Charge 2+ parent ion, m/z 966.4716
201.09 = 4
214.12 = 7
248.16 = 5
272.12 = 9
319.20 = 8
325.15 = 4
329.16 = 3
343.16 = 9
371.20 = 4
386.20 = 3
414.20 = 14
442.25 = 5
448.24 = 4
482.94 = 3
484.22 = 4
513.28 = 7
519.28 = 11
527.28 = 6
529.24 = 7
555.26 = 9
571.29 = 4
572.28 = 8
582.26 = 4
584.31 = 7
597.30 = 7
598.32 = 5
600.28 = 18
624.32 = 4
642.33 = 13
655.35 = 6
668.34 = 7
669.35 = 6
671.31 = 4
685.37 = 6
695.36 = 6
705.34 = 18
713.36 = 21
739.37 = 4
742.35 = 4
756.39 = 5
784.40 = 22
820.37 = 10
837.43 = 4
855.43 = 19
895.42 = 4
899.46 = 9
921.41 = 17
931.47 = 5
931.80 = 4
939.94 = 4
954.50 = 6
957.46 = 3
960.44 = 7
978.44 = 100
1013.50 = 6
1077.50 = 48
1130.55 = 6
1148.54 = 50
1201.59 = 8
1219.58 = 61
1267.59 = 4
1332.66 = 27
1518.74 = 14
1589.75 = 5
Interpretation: AAAEAWLAAVGTDGEAEATK, 99%
Explained intensity: 75% | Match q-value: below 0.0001 | Protein: Molecular chaperone Hsp90 (WMQ36_28785, A0ABV1DF36) | Stretches of unproven order: G14-E15, T19-K20
Assigned peaks:
201.09 = 4 <int(AE)>
214.12 = 7 <b3>
248.16 = 5 <y2>
272.12 = 9 <int(AAE)>
319.20 = 8 <y3>
325.15 = 4 <b4-H2O>
329.16 = 3 <n/a>
343.16 = 9 <b4>
371.20 = 4 <int(AWL)>
386.20 = 3 <a5>
414.20 = 14 <b5>
442.25 = 5 <int(AWLA)>
448.24 = 4 <y4>
482.94 = 3 <n/a>
484.22 = 4 <n/a>
513.28 = 7 <n/a>
519.28 = 11 <y5>
527.28 = 6 <n/a>
529.24 = 7 <n/a>
555.26 = 9 <n/a>
571.29 = 4 <n/a>
572.28 = 8 <a6>
582.26 = 4 <b6-H2O>
584.31 = 7 <n/a>
597.30 = 7 <n/a>
598.32 = 5 <n/a>
600.28 = 18 <b6>
624.32 = 4 <n/a>
642.33 = 13 <n/a>
655.35 = 6 <n/a>
668.34 = 7 <n/a>
669.35 = 6 <n/a>
671.31 = 4 <n/a>
685.37 = 6 <a7>
695.36 = 6 <n/a>
705.34 = 18 <y7>
713.36 = 21 <b7>
739.37 = 4 <n/a>
742.35 = 4 <n/a>
756.39 = 5 <n/a>
784.40 = 22 <b8>
820.37 = 10 <y8>
837.43 = 4 <b9-H2O>
855.43 = 19 <b9>
895.42 = 4 <n/a>
899.46 = 9 <n/a>
921.41 = 17 <y9>
931.47 = 5 <n/a>
931.80 = 4 <n/a>
939.94 = 4 <n/a>
954.50 = 6 <b10>
957.46 = 3 <prec-H2O 2+>
960.44 = 7 <n/a>
978.44 = 100 <y10>
1013.50 = 6 <n/a>
1077.50 = 48 <y11>
1130.55 = 6 <n/a>
1148.54 = 50 <y12>
1201.59 = 8 <n/a>
1219.58 = 61 <y13>
1267.59 = 4 <n/a>
1332.66 = 27 <y14>
1518.74 = 14 <y15>
1589.75 = 5 <n/a>

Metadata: Recorded for this sample: material: cell lysate; treatment: vehicle (DMSO); time: 4 h. The proteins were cleaved with trypsin. Acquired on Orbitrap Fusion.